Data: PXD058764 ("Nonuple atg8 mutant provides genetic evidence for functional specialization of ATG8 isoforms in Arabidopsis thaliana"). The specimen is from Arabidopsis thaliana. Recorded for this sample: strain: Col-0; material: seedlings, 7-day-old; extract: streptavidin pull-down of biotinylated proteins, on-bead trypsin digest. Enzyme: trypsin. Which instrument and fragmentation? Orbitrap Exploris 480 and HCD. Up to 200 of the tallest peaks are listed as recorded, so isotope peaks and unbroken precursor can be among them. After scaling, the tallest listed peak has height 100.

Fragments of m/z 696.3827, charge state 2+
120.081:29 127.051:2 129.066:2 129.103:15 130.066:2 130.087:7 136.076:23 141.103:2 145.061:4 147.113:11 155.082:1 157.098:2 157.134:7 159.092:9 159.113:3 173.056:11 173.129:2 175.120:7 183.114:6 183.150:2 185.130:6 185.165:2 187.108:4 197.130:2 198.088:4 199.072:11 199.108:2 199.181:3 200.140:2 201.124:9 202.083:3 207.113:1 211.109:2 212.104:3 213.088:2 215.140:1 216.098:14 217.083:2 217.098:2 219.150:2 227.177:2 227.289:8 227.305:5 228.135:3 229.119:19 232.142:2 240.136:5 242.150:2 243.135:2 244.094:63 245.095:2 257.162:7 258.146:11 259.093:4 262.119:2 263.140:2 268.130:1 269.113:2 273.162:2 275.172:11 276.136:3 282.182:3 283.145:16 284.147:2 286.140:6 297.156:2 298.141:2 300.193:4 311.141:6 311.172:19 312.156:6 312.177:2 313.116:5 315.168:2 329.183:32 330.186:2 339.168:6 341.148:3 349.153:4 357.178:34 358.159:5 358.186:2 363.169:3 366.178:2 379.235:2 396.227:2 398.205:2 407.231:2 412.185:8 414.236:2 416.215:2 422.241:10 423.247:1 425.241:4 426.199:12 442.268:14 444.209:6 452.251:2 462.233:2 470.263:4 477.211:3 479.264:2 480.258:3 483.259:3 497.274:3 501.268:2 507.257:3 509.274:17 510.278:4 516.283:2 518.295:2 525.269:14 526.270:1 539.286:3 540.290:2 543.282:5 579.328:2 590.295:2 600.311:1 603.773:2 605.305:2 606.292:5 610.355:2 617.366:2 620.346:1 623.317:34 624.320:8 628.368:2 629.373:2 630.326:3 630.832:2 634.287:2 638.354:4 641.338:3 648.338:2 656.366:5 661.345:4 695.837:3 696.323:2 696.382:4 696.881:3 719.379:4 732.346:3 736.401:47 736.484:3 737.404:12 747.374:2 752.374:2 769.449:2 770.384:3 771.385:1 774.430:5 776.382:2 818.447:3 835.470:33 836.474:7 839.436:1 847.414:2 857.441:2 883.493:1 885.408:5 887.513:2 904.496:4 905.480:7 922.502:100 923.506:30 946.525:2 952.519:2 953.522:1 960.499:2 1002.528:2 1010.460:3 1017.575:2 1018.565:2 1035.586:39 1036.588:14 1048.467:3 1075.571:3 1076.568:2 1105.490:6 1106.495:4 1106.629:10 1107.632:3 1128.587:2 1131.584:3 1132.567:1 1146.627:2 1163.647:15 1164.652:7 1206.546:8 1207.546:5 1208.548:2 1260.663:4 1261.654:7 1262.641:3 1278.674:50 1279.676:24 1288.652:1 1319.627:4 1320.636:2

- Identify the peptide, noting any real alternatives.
  IN(+0.98)GALSVINSFQK, 99%

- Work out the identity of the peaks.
  120.081 = imm. F, 129.066 = int. GA, 129.103 = y1-H2O, 130.087 = y1-NH3, 145.061 = int. N(+0.98)G-CO, 147.113 = y1, 157.134 = int. AL-CO, 159.113 = int. SV-CO, 173.056 = int. N(+0.98)G, 185.130 = int. AL, 187.108 = int. SV, 200.140 = int. IN-CO, 201.124 = a2, 202.083 = int. NS, 211.109 = b2-H2O, 228.135 = int. IN, 229.119 = b2, 242.150 = int. GAL, 244.094 = int. N(+0.98)GA, 245.095 = int. N(+0.98)GA M+1, 257.162 = y2-H2O, 258.146 = a3, 268.130 = b3-H2O, 269.113 = b3-NH3, 275.172 = y2, 276.136 = int. FQ, 282.182 = int. LSV-H2O, 286.140 = b3, 297.156 = int. INS-H2O, 300.193 = int. LSV, 315.168 = int. INS, 329.183 = a4, 330.186 = a4 M+1, 339.168 = b4-H2O, 349.153 = int. NSF, 357.178 = b4, 363.169 = int. SFQ, 414.236 = int. SVIN, 422.241 = y3, 423.247 = y3 M+1, 442.268 = a5, 452.251 = b5-H2O, 462.233 = int. INSF, 470.263 = b5, 477.211 = int. NSFQ, 509.274 = y4, 510.278 = y4 M+1, 518.295 = y9²⁺, 539.286 = b6-H2O, 540.290 = b6-H2O M+1, 605.305 = y5-H2O, 606.292 = y5-NH3, 623.317 = y5, 624.320 = y5 M+1, 628.368 = a7, 629.373 = a7 M+1, 638.354 = b7-H2O, 656.366 = b7, 696.382 = precursor²⁺, 696.881 = precursor²⁺ M+1, 719.379 = y6-NH3, 736.401 = y6, 737.404 = y6 M+1, 769.449 = b8, 818.447 = y7-NH3, 835.470 = y7, 836.474 = y7 M+1, 883.493 = b9, 904.496 = y8-H2O, 905.480 = y8-NH3, 922.502 = y8, 923.506 = y8 M+1, 952.519 = b10-H2O, 953.522 = b10-H2O M+1, 1017.575 = y9-H2O, 1018.565 = y9-NH3, 1035.586 = y9, 1036.588 = y9 M+1, 1106.629 = y10, 1107.632 = y10 M+1, 1146.627 = y11-NH3, 1163.647 = y11, 1164.652 = y11 M+1, 1260.663 = y12-H2O, 1261.654 = y12-NH3, 1278.674 = y12, 1279.676 = y12 M+1

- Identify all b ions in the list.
  b2, b3, b4, b5, b7, b8 and b9.